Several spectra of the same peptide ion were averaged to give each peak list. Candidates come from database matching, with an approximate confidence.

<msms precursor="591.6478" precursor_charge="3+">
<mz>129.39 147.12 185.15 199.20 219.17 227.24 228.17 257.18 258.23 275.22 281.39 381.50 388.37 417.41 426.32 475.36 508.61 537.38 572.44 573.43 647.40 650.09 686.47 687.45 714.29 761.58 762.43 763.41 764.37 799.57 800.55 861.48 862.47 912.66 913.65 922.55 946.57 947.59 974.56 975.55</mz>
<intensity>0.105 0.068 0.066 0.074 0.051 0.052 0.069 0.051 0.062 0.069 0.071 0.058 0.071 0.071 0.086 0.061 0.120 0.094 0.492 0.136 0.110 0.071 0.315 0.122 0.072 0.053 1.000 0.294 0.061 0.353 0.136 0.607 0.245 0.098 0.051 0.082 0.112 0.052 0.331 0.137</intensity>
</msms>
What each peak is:
mz,ion
147.12,y1
257.18,y2-H2O
258.23,y2-NH3
275.22,y2
388.37,y3
426.32,b4-NH3
475.36,y4
572.44,y5
573.43,y5 M+1
647.40,b6
650.09,b12++
686.47,y6
687.45,y6 M+1
762.43,b7
763.41,b7 M+1
799.57,y7
800.55,y7 M+1
861.48,b8
862.47,b8 M+1
912.66,y8
913.65,y8 M+1
946.57,a9
974.56,b9
975.55,b9 M+1
Proposed peptides:
  DRNGFGDVILNPSLQK (confidence 0.99)

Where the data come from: Sample: Zea mays. Peptide fragmentation: HCD. Expect fragment mass errors of up to 0.5 m/z.